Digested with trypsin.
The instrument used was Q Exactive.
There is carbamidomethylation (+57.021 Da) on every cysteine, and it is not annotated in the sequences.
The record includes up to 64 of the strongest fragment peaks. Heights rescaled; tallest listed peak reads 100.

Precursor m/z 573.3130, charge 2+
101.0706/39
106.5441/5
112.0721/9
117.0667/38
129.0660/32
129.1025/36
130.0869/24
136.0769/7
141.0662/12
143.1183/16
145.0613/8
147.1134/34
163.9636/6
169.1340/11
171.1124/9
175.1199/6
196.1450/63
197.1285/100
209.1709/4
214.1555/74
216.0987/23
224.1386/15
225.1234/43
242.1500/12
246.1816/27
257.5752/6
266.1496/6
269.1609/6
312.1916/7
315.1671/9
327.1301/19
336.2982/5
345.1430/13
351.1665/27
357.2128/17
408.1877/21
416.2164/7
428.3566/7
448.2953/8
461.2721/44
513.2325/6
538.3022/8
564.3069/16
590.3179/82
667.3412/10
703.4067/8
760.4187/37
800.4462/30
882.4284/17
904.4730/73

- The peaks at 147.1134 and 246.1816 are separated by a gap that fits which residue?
  The residue matching the gap of 99.0682 is valine (V), residue mass 99.0684.

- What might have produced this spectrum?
  QLGSGIESQVK
Chance of being right: 99%

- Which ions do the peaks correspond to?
  y5 = 590.32; a2 = 214.16; y9 = 904.47; y4 = 461.27; b2-NH3 = 225.12; a1 = 101.07; internal GS-CO = 117.07; y7 = 760.42; y1-H2O = 129.10; y1 = 147.11; y2 = 246.18; y1-NH3 = 130.09; internal SQ = 216.10; internal ESQ-H2O = 327.13; b9-H2O = 882.43; y3-NH3 = 357.21; precursor-H2O++ = 564.31; internal LG-CO = 143.12; b2-H2O = 224.14; internal ESQ = 345.14; b2 = 242.15; b7-H2O = 667.34; internal LG = 171.11; internal SQV = 315.17; b6-H2O = 538.30; y6 = 703.41; internal GS = 145.06

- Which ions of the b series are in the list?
  b2.

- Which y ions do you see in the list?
  y1, y2, y4, y5, y6, y7 and y9.

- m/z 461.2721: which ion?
  m/z 461.2721 is assigned as y4, that is, the last 4 residues (SQVK), charge 1+.

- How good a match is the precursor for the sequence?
  Calculated m/z 573.3117 implies an error of +2.3 ppm.